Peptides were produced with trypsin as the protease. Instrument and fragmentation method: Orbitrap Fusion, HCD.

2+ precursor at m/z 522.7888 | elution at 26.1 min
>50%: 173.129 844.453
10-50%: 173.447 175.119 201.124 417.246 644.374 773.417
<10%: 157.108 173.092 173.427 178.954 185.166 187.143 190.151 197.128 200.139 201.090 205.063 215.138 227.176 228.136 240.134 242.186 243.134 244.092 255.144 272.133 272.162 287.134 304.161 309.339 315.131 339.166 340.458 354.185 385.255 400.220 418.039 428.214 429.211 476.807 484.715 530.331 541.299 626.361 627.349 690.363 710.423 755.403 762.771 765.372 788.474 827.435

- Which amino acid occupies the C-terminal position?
  R, arginine.

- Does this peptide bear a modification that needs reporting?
  No, there is none to report.

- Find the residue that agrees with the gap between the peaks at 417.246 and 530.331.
  The gap is 113.085, which matches leucine or isoleucine (L/I), residue mass 113.084.

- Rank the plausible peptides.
  SIAENIIER - 99%

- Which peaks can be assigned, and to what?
  157.108  y1-H2O
173.129  a2
175.119  y1
200.139  internal-NI-CO
201.124  b2
215.138  internal-IE-CO
227.176  internal-II
228.136  internal-NI
243.134  internal-IE
244.092  internal-EN
272.162  b3
287.134  y2-NH3
304.161  y2
315.131  internal-AEN
400.220  y3-NH3
417.246  y3
428.214  internal-IAEN
530.331  y4
626.361  y5-H2O
627.349  y5-NH3
644.374  y5
755.403  y6-H2O
773.417  y6
844.453  y7

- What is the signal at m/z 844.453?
  Ion: y7. m/z: 844.453. Corresponds to the last 7 residues (AENIIER), charge 1+.

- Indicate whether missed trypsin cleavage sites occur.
  No missed cleavages.

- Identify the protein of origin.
  Aspartokinase (lysC, Q188C0), residues 21 to 29.